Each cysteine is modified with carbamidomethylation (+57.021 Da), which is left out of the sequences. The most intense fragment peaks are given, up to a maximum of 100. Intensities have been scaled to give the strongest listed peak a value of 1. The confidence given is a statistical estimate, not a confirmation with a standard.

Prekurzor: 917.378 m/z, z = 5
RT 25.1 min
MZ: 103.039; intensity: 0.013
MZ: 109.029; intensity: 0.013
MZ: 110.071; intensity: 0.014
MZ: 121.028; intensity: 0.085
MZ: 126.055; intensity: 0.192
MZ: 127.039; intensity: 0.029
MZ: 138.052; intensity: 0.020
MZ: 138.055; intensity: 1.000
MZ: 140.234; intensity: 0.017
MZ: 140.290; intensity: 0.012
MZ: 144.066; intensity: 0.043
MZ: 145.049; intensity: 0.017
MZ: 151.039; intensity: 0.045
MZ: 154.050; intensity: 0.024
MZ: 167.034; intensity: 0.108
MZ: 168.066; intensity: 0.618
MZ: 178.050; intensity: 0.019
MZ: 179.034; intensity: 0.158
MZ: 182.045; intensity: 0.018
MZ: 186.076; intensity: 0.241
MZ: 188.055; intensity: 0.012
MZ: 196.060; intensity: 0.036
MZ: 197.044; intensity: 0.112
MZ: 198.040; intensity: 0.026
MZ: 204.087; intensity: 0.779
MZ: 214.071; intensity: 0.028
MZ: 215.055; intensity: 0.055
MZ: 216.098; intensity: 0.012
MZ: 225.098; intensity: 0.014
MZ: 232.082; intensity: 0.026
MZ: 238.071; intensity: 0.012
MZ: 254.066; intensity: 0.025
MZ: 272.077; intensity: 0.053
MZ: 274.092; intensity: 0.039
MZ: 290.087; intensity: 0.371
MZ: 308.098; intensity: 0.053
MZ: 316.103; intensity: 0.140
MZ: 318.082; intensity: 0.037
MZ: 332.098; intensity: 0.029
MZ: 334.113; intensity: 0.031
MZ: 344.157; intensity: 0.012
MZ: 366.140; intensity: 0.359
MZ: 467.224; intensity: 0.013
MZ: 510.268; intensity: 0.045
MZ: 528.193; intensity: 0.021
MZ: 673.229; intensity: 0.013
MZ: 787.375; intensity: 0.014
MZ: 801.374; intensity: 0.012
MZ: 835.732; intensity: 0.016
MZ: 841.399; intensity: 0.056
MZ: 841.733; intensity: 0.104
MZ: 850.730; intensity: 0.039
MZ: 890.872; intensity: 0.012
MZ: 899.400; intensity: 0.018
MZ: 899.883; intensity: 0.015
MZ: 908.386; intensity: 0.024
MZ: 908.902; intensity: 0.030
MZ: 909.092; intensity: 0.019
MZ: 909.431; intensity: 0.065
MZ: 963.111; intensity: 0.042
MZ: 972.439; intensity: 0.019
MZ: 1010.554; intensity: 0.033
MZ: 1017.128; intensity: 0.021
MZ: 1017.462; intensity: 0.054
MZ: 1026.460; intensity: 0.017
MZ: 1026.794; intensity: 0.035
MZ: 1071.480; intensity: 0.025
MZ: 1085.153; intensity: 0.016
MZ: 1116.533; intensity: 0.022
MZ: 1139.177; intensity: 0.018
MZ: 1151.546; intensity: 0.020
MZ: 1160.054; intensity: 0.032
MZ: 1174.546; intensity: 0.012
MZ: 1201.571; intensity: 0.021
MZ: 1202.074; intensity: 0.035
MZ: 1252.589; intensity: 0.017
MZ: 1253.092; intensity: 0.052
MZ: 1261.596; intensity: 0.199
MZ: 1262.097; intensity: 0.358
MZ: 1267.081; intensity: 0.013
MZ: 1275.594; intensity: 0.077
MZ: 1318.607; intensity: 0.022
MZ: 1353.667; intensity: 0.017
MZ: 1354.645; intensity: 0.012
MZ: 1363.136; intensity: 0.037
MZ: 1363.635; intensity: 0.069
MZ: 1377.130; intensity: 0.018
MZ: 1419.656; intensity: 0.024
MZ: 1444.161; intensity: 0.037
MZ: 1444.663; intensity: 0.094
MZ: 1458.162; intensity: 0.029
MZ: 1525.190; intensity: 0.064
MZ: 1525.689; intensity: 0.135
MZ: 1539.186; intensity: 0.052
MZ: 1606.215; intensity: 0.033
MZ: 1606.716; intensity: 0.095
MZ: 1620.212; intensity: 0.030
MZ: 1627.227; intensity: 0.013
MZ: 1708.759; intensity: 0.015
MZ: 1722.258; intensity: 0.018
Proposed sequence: none found

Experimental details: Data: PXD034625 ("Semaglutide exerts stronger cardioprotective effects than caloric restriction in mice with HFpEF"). The biological material was derived from Mus musculus. Experimental condition: material: blood plasma. Proteolytic enzyme: trypsin. Fragmentation method: HCD.